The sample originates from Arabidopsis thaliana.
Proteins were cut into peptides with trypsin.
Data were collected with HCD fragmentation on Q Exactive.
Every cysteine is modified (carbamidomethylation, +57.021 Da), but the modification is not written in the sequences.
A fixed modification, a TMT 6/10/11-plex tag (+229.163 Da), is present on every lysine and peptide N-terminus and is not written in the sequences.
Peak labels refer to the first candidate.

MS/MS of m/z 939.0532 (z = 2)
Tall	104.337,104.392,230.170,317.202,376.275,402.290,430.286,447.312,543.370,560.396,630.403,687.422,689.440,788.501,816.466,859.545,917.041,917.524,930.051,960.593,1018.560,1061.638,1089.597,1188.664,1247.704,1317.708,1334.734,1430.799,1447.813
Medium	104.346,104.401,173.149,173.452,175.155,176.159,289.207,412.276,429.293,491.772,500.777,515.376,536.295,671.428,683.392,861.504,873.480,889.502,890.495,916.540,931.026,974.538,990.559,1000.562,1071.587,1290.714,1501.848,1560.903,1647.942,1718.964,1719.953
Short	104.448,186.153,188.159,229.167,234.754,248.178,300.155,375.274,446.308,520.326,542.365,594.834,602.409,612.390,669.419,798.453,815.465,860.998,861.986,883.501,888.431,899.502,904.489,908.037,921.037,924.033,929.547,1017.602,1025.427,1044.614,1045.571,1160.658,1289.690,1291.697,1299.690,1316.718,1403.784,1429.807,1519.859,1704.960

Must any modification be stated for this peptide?
No modification to report.

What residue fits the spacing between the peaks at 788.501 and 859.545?
Gap: 71.044 | Match: alanine (A) | Residue mass: 71.037

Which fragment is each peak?
230.170 -> cleaved tag | 289.207 -> a1 | 300.155 -> internal AVE | 317.202 -> b1 | 376.275 -> y1 | 402.290 -> a2 | 412.276 -> b2-H2O | 430.286 -> b2 | 447.312 -> y2 | 515.376 -> a3 | 543.370 -> b3 | 560.396 -> y3 | 602.409 -> a4 | 612.390 -> b4-H2O | 630.403 -> b4 | 669.419 -> b5-H2O | 671.428 -> y4-H2O | 687.422 -> b5 | 689.440 -> y4 | 788.501 -> y5 | 798.453 -> b6-H2O | 816.466 -> b6 | 859.545 -> y6 | 899.502 -> b7-H2O | 930.051 -> parent-H2O²⁺ | 960.593 -> y7 | 1018.560 -> b8 | 1044.614 -> y8-NH3 | 1061.638 -> y8 | 1071.587 -> b9-H2O | 1089.597 -> b9 | 1188.664 -> b10 | 1247.704 -> y10 | 1299.690 -> b11-H2O | 1316.718 -> y11-H2O | 1317.708 -> b11 | 1334.734 -> y11 | 1429.807 -> y12-H2O | 1430.799 -> b12 | 1447.813 -> y12 | 1560.903 -> y13

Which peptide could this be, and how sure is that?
{"SLLSGETTAVEIAK": "99%"}

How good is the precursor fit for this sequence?
The calculated m/z is 939.0534, so the error is -0.2 ppm.

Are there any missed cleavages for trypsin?
The peptide contains none.

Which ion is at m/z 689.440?
m/z 689.440 is identified as y4, representing the last 4 residues (EIAK), charge 1+.